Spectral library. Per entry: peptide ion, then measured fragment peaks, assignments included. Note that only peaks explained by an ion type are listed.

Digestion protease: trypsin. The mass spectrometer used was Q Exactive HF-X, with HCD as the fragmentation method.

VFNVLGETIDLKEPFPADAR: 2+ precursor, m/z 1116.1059
246.159 / 100 y2, 361.191 / 81 b3, 773.404 / 81 y7, 460.261 / 39 b4
902.448 / 38 y8, 1658.861 / 37 y15, 1143.631 / 33 y10, 529.278 / 30 y5
1258.658 / 29 y11, 432.268 / 25 a4, 1030.545 / 25 y9, 1472.793 / 20 y13
1458.803 / 19 b13, 886.474 / 18 y16(2+), 573.348 / 16 b5, 829.934 / 16 y15(2+)
1371.743 / 15 y12, 1107.096 / 15 parent-H2O(2+), 1771.950 / 15 y16, 993.032 / 14 y18(2+)
214.121 / 13 internal NV, 175.121 / 12 y1, 842.449 / 11 b8-H2O, 186.126 / 10 internal NV-CO
742.389 / 9 b7-NH3, 1088.576 / 8 b10, 759.414 / 8 b7, 262.121 / 8 internal FN
219.152 / 8 a2, 936.013 / 7 b17(2+), 1601.837 / 7 y14, 884.436 / 7 y8-H2O
556.320 / 7 b5-NH3, 955.538 / 7 b9-H2O, 545.352 / 7 a5, 327.206 / 6 internal NVL
860.461 / 6 b8, 630.369 / 6 b6, 613.347 / 6 b6-NH3, 1986.046 / 6 b18
1066.574 / 5 y19(2+), 1201.659 / 4 b11, 120.083 / 4 imm. F, 736.898 / 4 y13(2+)
1702.928 / 4 b15
Conf.: almost certain

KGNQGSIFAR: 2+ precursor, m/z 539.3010
949.497 / 100 y9, 650.370 / 64 y6, 530.788 / 63 parent-NH3(2+), 175.121 / 42 y1
892.477 / 26 y8, 778.430 / 23 y7, 393.232 / 19 y3, 530.292 / 18 parent-H2O(2+)
120.082 / 16 imm. F, 593.354 / 14 y5, 101.073 / 12 imm. Q, 489.283 / 12 y4-NH3
240.139 / 12 internal GSI-H2O, 101.109 / 11 a1, 300.173 / 11 b3, 258.150 / 11 internal GSI
506.317 / 11 y4, 186.127 / 11 b2, 932.473 / 10 y9-NH3, 283.146 / 9 b3-NH3
685.376 / 9 b7, 169.100 / 9 b2-NH3, 246.159 / 9 y2, 158.094 / 8 y1-NH3
168.116 / 7 b2-H2O, 129.115 / 7 imm. R
Conf.: almost certain

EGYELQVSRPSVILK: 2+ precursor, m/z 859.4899
850.482 / 100 parent-H2O(2+), 260.200 / 91 y2, 147.115 / 71 y1, 1458.768 / 55 b13
129.104 / 52 y1-H2O, 1126.713 / 51 y10, 136.077 / 51 imm. Y, 899.579 / 45 y8
1571.869 / 42 b14, 998.647 / 40 y9, 1345.685 / 31 b12, 1239.804 / 31 y11
479.184 / 30 b4, 1062.538 / 28 b9, 620.401 / 28 y11(2+), 794.969 / 28 y14(2+)
673.349 / 27 b12(2+), 592.270 / 24 b5, 130.088 / 24 y1-NH3, 656.444 / 23 y6
350.141 / 22 b3, 373.285 / 21 y3, 461.176 / 20 b4-H2O, 664.349 / 17 b12-H2O(2+)
623.813 / 15 b11(2+), 293.117 / 14 internal YE, 574.253 / 13 b5-H2O, 729.893 / 13 b13(2+)
1430.782 / 13 a13, 720.335 / 13 b6, 187.074 / 12 b2, 1368.847 / 12 y12
242.188 / 12 y2-H2O, 564.276 / 12 a5, 684.925 / 10 y12(2+), 332.132 / 9 b3-H2O
242.153 / 9 internal LQ, 1317.701 / 8 a12, 702.309 / 8 b6-H2O, 882.561 / 8 y8-NH3
1327.677 / 8 b12-H2O, 102.057 / 7 a1, 766.468 / 7 y13(2+), 531.770 / 6 b9(2+)
Conf.: almost certain

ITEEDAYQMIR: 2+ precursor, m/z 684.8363
187.147 / 100 a2, 215.142 / 75 b2, 1025.485 / 68 y8, 896.440 / 67 y7
175.121 / 56 y1, 781.413 / 49 y6, 197.131 / 47 b2-H2O, 710.375 / 47 y5
1255.577 / 45 y10, 231.101 / 39 internal TE, 547.309 / 38 y4, 419.249 / 27 y3
326.175 / 26 b3-H2O, 203.105 / 25 internal TE-CO, 288.207 / 16 y2, 356.113 / 14 internal EED-H2O
136.078 / 12 imm. Y, 360.145 / 12 internal TEE, 241.085 / 11 internal EE-H2O, 102.057 / 10 imm. E
213.090 / 10 internal TE-H2O, 1136.510 / 10 y9-H2O, 259.096 / 10 internal EE, 475.174 / 7 internal TEED
1007.470 / 6 y8-H2O, 1237.572 / 6 y10-H2O, 530.281 / 5 y4-NH3, 374.122 / 4 internal EED
344.188 / 4 b3, 473.232 / 4 b4
Conf.: almost certain

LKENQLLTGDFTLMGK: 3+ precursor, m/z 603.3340
969.483 / 100 y9, 129.104 / 89 y1-H2O, 868.434 / 65 y8, 726.424 / 64 b6
120.083 / 52 imm. F, 204.137 / 40 y2, 613.341 / 39 b5, 335.179 / 39 y3
696.384 / 33 y6, 448.266 / 32 y4, 549.315 / 29 y5, 811.405 / 23 y7
1082.570 / 22 y10, 709.398 / 22 b6-NH3, 596.311 / 20 b5-NH3, 147.115 / 18 y1
839.515 / 18 b7, 485.238 / 17 internal ENQL, 307.173 / 15 b5(2+), 597.324 / 14 parent-H2O(3+)
101.073 / 14 imm. Q, 274.105 / 13 internal TGD, 1064.553 / 13 y10-H2O, 242.189 / 12 b2
363.713 / 11 b6(2+), 355.202 / 11 b6-NH3(2+), 102.057 / 10 imm. E, 104.054 / 9 imm. M
130.088 / 8 y1-NH3, 186.126 / 8 y2-H2O, 470.781 / 7 b8(2+)
Conf.: almost certain

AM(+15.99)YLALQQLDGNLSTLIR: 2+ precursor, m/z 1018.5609
382.148 / 100 b3, 219.083 / 72 b2, 988.555 / 69 y9, 1229.703 / 64 y11
1357.762 / 61 y12, 566.271 / 61 b5, 873.527 / 58 y8, 1101.643 / 56 y10
1470.846 / 46 y13, 495.233 / 45 b4, 175.121 / 44 y1, 1541.884 / 43 y14
589.375 / 31 y5, 538.274 / 31 a5, 679.361 / 29 b6, 615.360 / 24 y11(2+)
467.236 / 22 a4, 136.078 / 21 imm. Y, 288.206 / 18 y2, 502.347 / 17 y4
702.467 / 15 y6, 807.419 / 15 b7, 502.270 / 14 b5-CH4SO, 651.365 / 13 a6
401.292 / 13 y3, 348.197 / 12 internal YLA, 1212.695 / 12 y11-H2O+i, 424.197 / 11 internal M(+15.99)YL
935.473 / 10 b8, 1211.683 / 9 y11-H2O, 1524.863 / 9 y14-NH3, 318.148 / 8 b3-CH4SO
1654.967 / 8 y15, 277.159 / 8 internal YL, 311.110 / 7 internal M(+15.99)Y, 414.203 / 7 internal QLDG
816.503 / 7 y7, 185.131 / 7 internal LA, 249.163 / 7 internal YL-CO, 228.139 / 6 internal NL
Conf.: almost certain